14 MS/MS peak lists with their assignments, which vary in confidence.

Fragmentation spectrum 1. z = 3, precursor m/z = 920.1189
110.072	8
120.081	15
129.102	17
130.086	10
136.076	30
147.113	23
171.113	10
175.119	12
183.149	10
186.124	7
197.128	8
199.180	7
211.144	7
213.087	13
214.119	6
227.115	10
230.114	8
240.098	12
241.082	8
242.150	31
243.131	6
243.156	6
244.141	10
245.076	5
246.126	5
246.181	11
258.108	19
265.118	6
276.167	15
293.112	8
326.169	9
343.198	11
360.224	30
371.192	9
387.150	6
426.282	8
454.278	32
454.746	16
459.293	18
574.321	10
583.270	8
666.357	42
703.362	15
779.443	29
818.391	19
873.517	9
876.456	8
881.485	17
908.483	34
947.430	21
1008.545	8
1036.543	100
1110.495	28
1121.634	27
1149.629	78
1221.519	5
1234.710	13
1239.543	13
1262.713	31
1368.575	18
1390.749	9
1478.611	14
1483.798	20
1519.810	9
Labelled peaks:
  147.113 y1
  246.181 y2
  360.224 y3
  459.293 y4
  574.321 y5
  703.362 y6
  818.391 y7
  947.430 y8
  1110.495 y9
  1239.543 y10
  1368.575 y11
  244.141 b2
  454.278 b4
  276.167 b5++
  666.357 b6
  779.443 b7
  908.483 b8
  454.746 b8++
  1036.543 b9
  1149.629 b10
  1262.713 b11
  1519.810 b13
  129.102 y1-H2O
  130.086 y1-NH3
  343.198 y3-NH3
  1221.519 y10-H2O
  227.115 b2-NH3
  426.282 a4
  1008.545 a9
  1121.634 a10
  1234.710 a11
  183.149 int PI-CO
  186.124 int VN-CO
  211.144 int PI
  213.087 int PD
  214.119 int VN
  230.114 int EQ-CO
  240.098 int EQ-H2O
  242.150 int QL
  245.076 int ED
  258.108 int EQ
  265.118 int EY-CO
  293.112 int EY
  326.169 int IPD
  371.192 int IEQ
  387.150 int QEE
  583.270 int PDIEQ
  136.076 imm Y
Ranking:
1) SRPIPDIEQLLQEEYEDEDVNVK	99%
Modifications: none
Theoretical neutral mass: 2757.3345 Da

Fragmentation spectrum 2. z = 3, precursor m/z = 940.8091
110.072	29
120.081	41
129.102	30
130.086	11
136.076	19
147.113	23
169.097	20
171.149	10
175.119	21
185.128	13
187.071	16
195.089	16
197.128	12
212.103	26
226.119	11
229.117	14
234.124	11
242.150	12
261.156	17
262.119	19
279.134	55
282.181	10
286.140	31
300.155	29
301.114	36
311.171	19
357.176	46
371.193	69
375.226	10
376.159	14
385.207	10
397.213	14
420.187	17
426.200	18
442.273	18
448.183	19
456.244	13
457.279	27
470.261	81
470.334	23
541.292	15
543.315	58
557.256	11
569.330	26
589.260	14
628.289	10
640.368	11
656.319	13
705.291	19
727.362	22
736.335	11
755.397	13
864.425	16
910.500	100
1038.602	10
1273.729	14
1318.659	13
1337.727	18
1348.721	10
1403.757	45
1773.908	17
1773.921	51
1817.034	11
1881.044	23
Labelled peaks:
  147.113 y1
  261.156 y2
  457.279 y4
  910.500 y9
  1038.602 y10
  1348.721 y12
  1773.921 y16
  187.071 b2
  301.114 b3
  448.183 b4
  129.102 y1-H2O
  130.086 y1-NH3
  420.187 a4
  282.181 int AIP
  286.140 int GDI
  300.155 int DIA
  311.171 int PNV
  357.176 int GDIA
  426.200 int PNVD
  589.260 int PNVDY
  736.335 int PNVDYF
  120.081 imm F
  136.076 imm Y
Ranking:
1) ADNFQGDIAIPNVDYFKPPTSAPVNK via the M+2 peak	90%
Modifications: none
Theoretical neutral mass: 2817.3974 Da

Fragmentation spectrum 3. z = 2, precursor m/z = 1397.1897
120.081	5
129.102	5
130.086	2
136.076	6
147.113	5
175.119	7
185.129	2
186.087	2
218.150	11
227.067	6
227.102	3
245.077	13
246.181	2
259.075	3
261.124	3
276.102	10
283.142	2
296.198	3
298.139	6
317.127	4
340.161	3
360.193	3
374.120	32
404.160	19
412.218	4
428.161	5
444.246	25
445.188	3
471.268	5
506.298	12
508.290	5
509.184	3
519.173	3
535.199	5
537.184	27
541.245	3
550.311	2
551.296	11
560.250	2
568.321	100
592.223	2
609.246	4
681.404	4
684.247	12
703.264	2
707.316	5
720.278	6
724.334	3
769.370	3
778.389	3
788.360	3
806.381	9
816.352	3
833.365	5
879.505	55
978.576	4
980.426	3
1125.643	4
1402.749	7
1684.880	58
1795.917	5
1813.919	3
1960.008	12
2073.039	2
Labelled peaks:
  175.119 y1
  471.268 y4
  568.321 y5
  681.404 y6
  879.505 y8
  978.576 y9
  1125.643 y10
  1402.749 y13
  1684.880 y17
  1960.008 y19
  276.102 b2
  404.160 b3
  535.199 b4
  592.223 b5
  720.278 b6
  833.365 b7
  980.426 b8
  551.296 y5-NH3
  1795.917 y18-NH3
  259.075 b2-NH3
  340.161 b3-CH4SO
  769.370 b7-CH4SO
  186.087 int GQ
  283.142 int QPG
  317.127 int QMG
  445.188 int QQMG
  506.298 int PTIPP
  120.081 imm F
  136.076 imm Y
Ranking:
1) M[+15.9949]QQMGQIFQPGGAGGYFVPTIPPAQR via the M+1 peak	99%
Modifications: oxidation on M1
Theoretical neutral mass: 2791.3574 Da

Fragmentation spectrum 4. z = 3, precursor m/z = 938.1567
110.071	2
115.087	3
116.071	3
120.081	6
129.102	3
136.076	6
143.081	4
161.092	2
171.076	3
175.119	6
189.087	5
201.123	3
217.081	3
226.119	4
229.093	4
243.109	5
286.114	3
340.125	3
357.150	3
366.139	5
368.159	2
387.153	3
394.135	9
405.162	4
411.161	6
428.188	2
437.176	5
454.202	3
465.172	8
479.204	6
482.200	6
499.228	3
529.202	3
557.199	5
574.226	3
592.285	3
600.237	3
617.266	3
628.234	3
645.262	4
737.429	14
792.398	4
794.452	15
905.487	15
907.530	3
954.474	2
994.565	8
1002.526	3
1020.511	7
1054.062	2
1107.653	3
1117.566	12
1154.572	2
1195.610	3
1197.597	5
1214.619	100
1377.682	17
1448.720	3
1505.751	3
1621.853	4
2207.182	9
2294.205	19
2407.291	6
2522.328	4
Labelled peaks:
  175.119 y1
  737.429 y7
  794.452 y8
  907.530 y9
  994.565 y10
  1107.653 y11
  1621.853 y16
  2207.182 y21
  2294.205 y22
  2407.291 y23
  2522.328 y24
  189.087 b2
  405.162 b4
  171.076 b2-H2O
  387.153 b4-H2O
  161.092 a2
Ranking:
1) STTDLSTTNLRPSNSEISLGPPTLGPR via the M+1 peak	90%
Modifications: none
Theoretical neutral mass: 2810.4410 Da

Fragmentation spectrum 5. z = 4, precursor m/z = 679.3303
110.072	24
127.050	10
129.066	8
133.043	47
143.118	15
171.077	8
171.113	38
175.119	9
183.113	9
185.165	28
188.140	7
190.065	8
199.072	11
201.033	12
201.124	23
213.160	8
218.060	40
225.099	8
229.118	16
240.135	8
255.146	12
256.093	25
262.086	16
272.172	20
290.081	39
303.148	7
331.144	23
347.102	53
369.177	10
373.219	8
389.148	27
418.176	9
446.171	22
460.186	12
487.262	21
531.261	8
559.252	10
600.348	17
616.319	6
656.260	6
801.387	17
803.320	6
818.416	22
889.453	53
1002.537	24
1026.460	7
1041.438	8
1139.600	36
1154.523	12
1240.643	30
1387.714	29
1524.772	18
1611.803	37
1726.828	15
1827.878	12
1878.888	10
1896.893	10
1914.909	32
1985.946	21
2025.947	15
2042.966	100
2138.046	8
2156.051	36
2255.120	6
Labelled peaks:
  175.119 y1
  272.172 y2
  373.219 y3
  487.262 y4
  600.348 y5
  818.416 y6
  889.453 y7
  1002.537 y8
  1139.600 y9
  1240.643 y10
  1387.714 y11
  1524.772 y12
  1611.803 y13
  1726.828 y14
  1827.878 y15
  1914.909 y16
  1985.946 y17
  2042.966 y18
  2156.051 y19
  2255.120 y20
  171.113 b2
  331.144 b3
  460.186 b4
  559.252 b5
  1896.893 b18
  255.146 y2-NH3
  801.387 y6-NH3
  2025.947 y18-NH3
  2138.046 y19-H2O
  1878.888 b18-H2O
  143.118 a2
  303.148 a3
  531.261 a5
  129.066 int GA
  185.165 int VI-CO
  190.065 int GC[+57.0215]-CO
  201.124 int EV-CO
  213.160 int VI
  218.060 int GC[+57.0215]
  225.099 int SH
  229.118 int EV
  262.086 int C[+57.0215]E-CO
  290.081 int C[+57.0215]E
  347.102 int GC[+57.0215]E
  389.148 int C[+57.0215]EV
  446.171 int GC[+57.0215]EV
  110.072 imm H
  133.043 imm C(cam)
Ranking:
1) IGC[+57.0215]EVIGASTDSHFTHLAW[+31.9898]INTPR	90%
Modifications: carbamidomethylation on C3 and dioxidation on W19
Theoretical neutral mass: 2713.2918 Da

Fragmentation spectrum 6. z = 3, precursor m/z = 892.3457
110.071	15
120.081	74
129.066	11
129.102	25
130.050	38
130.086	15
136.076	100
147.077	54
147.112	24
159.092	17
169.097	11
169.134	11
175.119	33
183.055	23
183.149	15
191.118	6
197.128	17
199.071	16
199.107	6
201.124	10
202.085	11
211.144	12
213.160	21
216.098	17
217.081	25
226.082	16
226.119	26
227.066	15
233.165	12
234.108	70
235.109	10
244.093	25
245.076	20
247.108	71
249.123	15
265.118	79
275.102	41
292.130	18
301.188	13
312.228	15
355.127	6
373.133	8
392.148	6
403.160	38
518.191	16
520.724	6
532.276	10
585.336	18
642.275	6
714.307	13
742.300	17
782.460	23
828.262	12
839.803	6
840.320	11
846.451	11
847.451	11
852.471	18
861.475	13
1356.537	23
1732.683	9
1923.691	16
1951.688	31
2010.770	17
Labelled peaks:
  147.077 y1
  234.108 y2
  1356.537 y13
  1732.683 y16
  2010.770 y18
  129.066 y1-H2O
  130.050 y1-NH3
  216.098 y2-H2O
  217.081 y2-NH3
  275.102 b2-H2O
  403.160 b3-H2O
  518.191 b4-H2O
  265.118 a2
  169.097 int AP
  226.119 int PQ
  227.066 int DE-H2O
  244.093 int QD
  245.076 int DE
  292.130 int YQ
  355.127 int QDE-H2O
  373.133 int QDE
  392.148 int DEF
  120.081 imm F
  136.076 imm Y
Ranking:
1) EYQDEFMFNDGSGDAPQLMEVSQ, carrying a calcium ion in place of two protons (+37.947 Da) at an undetermined site	40%

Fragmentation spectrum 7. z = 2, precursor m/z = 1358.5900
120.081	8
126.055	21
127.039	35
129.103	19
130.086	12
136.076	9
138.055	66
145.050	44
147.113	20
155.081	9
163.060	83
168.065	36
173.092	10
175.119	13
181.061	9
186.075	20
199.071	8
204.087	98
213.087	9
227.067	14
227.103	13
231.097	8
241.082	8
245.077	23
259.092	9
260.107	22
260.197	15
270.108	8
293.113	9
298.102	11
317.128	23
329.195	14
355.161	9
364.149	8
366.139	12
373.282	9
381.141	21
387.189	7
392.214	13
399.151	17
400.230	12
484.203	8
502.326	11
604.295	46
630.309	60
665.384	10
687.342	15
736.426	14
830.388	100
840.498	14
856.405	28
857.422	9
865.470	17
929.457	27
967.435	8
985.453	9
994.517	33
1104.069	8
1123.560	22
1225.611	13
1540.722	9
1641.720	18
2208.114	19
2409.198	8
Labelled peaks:
  147.113 y1
  630.309 y5
  856.405 y7
  985.453 y8
  1641.720 y14
  260.107 b2
  317.128 b3
  129.103 y1-H2O
  130.086 y1-NH3
  387.189 y3-NH3
  967.435 y8-H2O
Ranking:
1) MQGLTALEDDPVESEDEPEPEQEK via the M+1 peak	90%
Modifications: none
Theoretical neutral mass: 2714.1753 Da

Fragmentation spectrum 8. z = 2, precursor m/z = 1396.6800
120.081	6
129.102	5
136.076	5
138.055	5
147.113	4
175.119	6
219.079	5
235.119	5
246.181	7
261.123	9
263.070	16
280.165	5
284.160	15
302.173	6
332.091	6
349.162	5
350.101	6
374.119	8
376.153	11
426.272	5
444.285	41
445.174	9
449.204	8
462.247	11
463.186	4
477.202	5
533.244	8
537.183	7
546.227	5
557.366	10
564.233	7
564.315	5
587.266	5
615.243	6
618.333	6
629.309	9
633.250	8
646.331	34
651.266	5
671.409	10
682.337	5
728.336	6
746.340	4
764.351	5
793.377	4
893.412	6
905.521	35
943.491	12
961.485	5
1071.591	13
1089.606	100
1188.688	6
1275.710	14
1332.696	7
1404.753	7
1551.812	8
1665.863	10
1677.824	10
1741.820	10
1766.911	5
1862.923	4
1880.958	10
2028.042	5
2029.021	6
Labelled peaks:
  147.113 y1
  246.181 y2
  444.285 y4
  557.366 y5
  671.409 y6
  905.521 y8
  1089.606 y10
  1188.688 y11
  1275.710 y12
  1404.753 y13
  1551.812 y14
  1665.863 y15
  1766.911 y16
  1880.958 y17
  2028.042 y18
  302.173 b3
  449.204 b4
  564.233 b5
  651.266 b6
  764.351 b7
  129.102 y1-H2O
  426.272 y4-H2O
  1071.591 y10-H2O
  1862.923 y17-H2O
  284.160 b3-H2O
  546.227 b5-H2O
  587.266 b6-CH4SO
  633.250 b6-H2O
  746.340 b7-H2O
  893.412 b8-H2O
  235.119 int PH
  263.070 int M[+15.9949]D
  332.091 int M[+15.9949]DS-H2O
  349.162 int PHN
  350.101 int M[+15.9949]DS
  376.153 int LM[+15.9949]D
  462.247 int PHNL
  463.186 int LM[+15.9949]DS
  477.202 int TLM[+15.9949]D
  533.244 int PSPHN
  646.331 int PSPHNL
  120.081 imm F
Ranking:
1) STLM[+15.9949]DSLFNTNFESVPSPHNLPTVK via the M+1 peak	95%
Modifications: oxidation on M4
Theoretical neutral mass: 2790.3534 Da

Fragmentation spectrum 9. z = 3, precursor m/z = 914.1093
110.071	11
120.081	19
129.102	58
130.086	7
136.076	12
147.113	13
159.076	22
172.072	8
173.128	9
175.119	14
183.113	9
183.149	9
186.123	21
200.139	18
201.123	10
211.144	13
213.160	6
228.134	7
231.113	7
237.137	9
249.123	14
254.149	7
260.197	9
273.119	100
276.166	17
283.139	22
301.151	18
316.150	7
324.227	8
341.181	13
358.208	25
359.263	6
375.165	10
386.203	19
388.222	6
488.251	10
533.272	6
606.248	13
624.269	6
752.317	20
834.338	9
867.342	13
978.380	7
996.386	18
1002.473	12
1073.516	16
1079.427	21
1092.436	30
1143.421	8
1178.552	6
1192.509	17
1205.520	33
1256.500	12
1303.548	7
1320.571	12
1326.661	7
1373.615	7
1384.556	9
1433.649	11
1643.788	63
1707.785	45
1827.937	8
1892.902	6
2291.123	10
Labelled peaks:
  175.119 y1
  276.166 y2
  752.317 y5
  867.342 y6
  996.386 y7
  1143.421 y8
  1256.500 y9
  1384.556 y10
  1707.785 y13
  1892.902 y15
  159.076 b2
  273.119 b3
  386.203 b4
  533.272 b5
  606.248 y4-NH3
  978.380 y7-H2O
  1079.427 y8-CH4SO
  1192.509 y9-CH4SO
  1320.571 y10-CH4SO
  1433.649 y11-CH4SO
  1643.788 y13-CH4SO
  2291.123 y19-CH4SO
  358.208 a4
  301.151 int DGK
  316.150 int TVD
  324.227 int PLL
  120.081 imm F
Ranking:
1) TGNIFTVDGKPLLQLM[+15.9949]EDEW[+31.9898]ETR	85%
Modifications: oxidation on M16 and dioxidation on W20
Theoretical neutral mass: 2739.3062 Da

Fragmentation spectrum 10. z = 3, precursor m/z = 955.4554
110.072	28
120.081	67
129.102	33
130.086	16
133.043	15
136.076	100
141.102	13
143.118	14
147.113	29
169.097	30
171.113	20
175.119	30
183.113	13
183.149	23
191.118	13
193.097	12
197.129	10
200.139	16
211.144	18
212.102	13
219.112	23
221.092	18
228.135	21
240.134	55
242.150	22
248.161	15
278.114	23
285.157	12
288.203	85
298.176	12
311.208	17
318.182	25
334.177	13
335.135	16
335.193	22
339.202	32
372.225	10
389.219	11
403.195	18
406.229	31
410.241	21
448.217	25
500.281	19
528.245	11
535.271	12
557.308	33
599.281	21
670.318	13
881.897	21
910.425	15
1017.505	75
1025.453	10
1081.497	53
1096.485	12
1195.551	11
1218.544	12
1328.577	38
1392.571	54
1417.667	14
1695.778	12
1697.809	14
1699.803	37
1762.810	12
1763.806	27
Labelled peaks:
  175.119 y1
  288.203 y2
  500.281 y4
  1081.497 y9
  910.425 b10
  1025.453 b11
  1096.485 b12
  1195.551 b13
  1017.505 y9-CH4SO
  1762.810 b18-H2O
  1763.806 b18-NH3
  110.072 imm H
  133.043 imm C(cam)
Ranking:
1) GSAAC[+57.0215]AHAALDAVC[+57.0215]ALLQPM[+15.9949]HAEPDLR via the M+3 peak	80%

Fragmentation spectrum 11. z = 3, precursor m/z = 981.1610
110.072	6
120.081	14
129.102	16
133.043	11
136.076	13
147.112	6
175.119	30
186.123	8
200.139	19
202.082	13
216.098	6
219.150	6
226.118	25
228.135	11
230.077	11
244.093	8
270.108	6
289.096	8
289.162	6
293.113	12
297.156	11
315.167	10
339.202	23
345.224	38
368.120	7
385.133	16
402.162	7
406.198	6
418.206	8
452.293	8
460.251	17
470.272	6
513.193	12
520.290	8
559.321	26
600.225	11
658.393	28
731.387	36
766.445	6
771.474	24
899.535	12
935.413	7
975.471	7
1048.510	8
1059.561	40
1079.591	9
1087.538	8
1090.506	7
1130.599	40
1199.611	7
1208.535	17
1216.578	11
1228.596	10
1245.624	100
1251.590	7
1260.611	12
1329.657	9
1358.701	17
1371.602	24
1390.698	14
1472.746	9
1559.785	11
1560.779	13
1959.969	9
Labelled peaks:
  175.119 y1
  345.224 y3
  460.251 y4
  559.321 y5
  658.393 y6
  771.474 y7
  899.535 y8
  1059.561 y9
  1130.599 y10
  1245.624 y11
  1358.701 y12
  1472.746 y13
  1559.785 y14
  1228.596 y11-NH3
  270.108 b3-H2O
  385.133 b4-H2O
  513.193 b5-H2O
  600.225 b6-H2O
  1251.590 b12-H2O
  186.123 int GK
  200.139 int NI-CO
  202.082 int SN
  216.098 int QS
  226.118 int PQ
  228.135 int NI
  244.093 int DQ
  289.096 int C[+57.0215]Q
  297.156 int ISN-H2O
  315.167 int ISN
  339.202 int PQL
  402.162 int GTDQ
  133.043 imm C(cam)
  1560.779 y14 13C
Ranking:
1) EGTDQSQGKPQLISNIN[+0.9840]AC[+57.0215]QLVVDAVR	99%
Modifications: deamidation on N17 and carbamidomethylation on C19
Theoretical neutral mass: 2940.4611 Da

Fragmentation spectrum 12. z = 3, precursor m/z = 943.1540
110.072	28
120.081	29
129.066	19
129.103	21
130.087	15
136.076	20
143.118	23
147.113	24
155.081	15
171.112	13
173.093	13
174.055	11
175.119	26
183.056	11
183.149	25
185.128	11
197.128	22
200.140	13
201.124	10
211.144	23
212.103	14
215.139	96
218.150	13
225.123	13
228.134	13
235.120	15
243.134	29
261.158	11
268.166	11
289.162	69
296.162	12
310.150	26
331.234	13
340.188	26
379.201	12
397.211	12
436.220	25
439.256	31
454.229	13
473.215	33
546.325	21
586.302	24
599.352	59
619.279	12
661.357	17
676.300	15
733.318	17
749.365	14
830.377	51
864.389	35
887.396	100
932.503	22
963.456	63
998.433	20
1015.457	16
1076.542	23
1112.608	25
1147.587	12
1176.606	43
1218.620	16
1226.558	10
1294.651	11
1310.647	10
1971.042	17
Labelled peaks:
  147.113 y1
  218.150 y2
  331.234 y3
  546.325 y5
  661.357 y6
  932.503 y9
  243.134 b2
  129.103 y1-H2O
  130.087 y1-NH3
  200.140 y2-H2O
  201.124 y2-NH3
  1076.542 y19-H2O++
  225.123 b2-H2O
  296.162 b3-H2O
  397.211 b4-H2O
  454.229 b5-H2O
  215.139 a2
  110.072 imm H
  120.081 imm F
Ranking:
1) EIATGIAN[+0.9840]SPHLQQFWVTGIDSQLAK via the M+2 peak	45%
2) EIATGIANSPHLQQ[+0.9840]FWVTGIDSQLAK via the M+2 peak	25%
3) EIATGIANSPHLQ[+0.9840]QFWVTGIDSQLAK via the M+2 peak	15%

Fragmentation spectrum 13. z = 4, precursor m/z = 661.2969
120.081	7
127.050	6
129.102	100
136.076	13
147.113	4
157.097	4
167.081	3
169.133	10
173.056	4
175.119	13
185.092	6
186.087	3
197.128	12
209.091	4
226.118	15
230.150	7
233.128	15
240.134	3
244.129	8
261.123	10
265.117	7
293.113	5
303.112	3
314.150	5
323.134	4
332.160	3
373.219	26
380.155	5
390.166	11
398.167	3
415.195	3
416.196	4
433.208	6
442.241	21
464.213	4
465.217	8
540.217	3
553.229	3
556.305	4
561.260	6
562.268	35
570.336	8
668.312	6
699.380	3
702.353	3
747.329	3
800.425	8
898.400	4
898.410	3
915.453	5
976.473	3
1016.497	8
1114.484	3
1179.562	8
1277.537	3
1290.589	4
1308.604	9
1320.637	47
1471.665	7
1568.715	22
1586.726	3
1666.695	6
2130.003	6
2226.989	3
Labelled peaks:
  175.119 y1
  373.219 y3
  540.217 y4
  668.312 y5
  898.400 y7
  1114.484 y9
  1277.537 y10
  1666.695 y13
  2226.989 y18
  173.056 b2
  747.329 b7
  976.473 b9
  442.241 y4-H3PO4
  570.336 y5-H3PO4
  699.380 y6-H3PO4
  800.425 y7-H3PO4
  915.453 y8-H3PO4
  1016.497 y9-H3PO4
  1179.562 y10-H3PO4
  1308.604 y11-H3PO4
  1471.665 y12-H3PO4
  1568.715 y13-H3PO4
  398.167 b4-H2O
  314.150 int PSF-H2O
  332.160 int PSF
  390.166 int PYE
  433.208 int PSFT
  553.229 int PYEY
  120.081 imm F
  136.076 imm Y
Ranking:
1) GDDKPSFTKPYEYTDTEKS[+79.9663]PTR	99%
Modifications: phosphorylation on S19
Theoretical neutral mass: 2641.1585 Da

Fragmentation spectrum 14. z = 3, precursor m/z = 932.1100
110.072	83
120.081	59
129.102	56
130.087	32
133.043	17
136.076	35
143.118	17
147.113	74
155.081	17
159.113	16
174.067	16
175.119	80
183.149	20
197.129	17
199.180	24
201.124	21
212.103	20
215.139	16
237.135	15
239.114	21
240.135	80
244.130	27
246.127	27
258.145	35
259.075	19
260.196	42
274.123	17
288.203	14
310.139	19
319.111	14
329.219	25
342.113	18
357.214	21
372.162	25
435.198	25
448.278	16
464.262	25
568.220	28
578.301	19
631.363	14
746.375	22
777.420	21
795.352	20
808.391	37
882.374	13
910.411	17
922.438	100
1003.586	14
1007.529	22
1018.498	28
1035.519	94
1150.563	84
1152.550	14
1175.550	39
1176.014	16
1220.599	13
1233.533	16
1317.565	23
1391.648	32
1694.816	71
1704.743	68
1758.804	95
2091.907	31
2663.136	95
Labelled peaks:
  147.113 y1
  260.196 y2
  631.363 y5
  1758.804 y15
  237.135 b2
  464.262 b4
  578.301 b5
  808.391 b7
  922.438 b8
  1035.519 b9
  129.102 y1-H2O
  130.087 y1-NH3
  1694.816 y15-CH4SO
  1018.498 b9-NH3
  1007.529 a9
  310.139 int PPD
  568.220 int PPDEE
  110.072 imm H
Ranking:
1) HVNINTENLPPDEELNM[+15.9949]ADEEILK via the M+1 peak	70%
2) HVNINTENLPPDEELN[+0.9840]M[+15.9949]ADEEILK	15%

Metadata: The study's record names Spodoptera frugiperda and Trichoplusia ni. enzyme=trypsin. Fragments with a clear isotope pattern were recalculated as singly charged ions.